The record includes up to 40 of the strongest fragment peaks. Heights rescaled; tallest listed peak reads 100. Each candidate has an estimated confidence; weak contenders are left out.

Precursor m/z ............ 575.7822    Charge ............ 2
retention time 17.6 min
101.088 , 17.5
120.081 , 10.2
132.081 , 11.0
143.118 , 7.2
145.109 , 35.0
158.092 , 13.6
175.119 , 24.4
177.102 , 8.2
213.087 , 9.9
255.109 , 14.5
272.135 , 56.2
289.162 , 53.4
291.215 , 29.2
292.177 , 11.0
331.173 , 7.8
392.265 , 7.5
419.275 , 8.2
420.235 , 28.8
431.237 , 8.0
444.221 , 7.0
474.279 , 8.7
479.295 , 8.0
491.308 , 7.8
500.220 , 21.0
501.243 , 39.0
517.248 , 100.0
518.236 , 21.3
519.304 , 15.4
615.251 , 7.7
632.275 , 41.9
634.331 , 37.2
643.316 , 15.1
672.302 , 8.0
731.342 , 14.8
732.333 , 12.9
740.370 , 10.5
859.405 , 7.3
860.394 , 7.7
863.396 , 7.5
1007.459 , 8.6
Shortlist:
* [iTRAQ4plex]-FQVDNNNR (confidence 0.90)
Mods: an iTRAQ 4-plex tag on the N-terminus
Molecular formula: C45[13C]3H75N16[15N]O16
Calculated monoisotopic mass: 1149.5649 Da
Intensity explained: 63%
Source protein: Alpha-2-macroglobulin (A2M, P01023)
Position in protein: 1290-1297
Taxon: Homo sapiens
Measured neutral mass: 1149.550 Da
Order not fixed by the main ion series: none
Assigned peaks: y_4 (517.25); y_2-NH3 (272.14); y_2 (289.16); y_5 (632.28); b_4 (634.33); intact tag (145.11); b_2 (420.24); y_1 (175.12); y_4-NH3 (500.22); b_3 (519.30); y_6 (731.34); y_1-NH3 (158.09); b_1 (292.18); immonium F (120.08); a_3 (491.31); y_5-NH3 (615.25); y_7 (859.41)

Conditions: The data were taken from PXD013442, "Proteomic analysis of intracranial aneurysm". Origin (species): Homo sapiens. Sample conditions: material: brain vessel tissue; groups in itraq mix: control and three intracranial aneurysm subgroups (pooled). The protease here was trypsin. These are HCD spectra acquired on LTQ Orbitrap.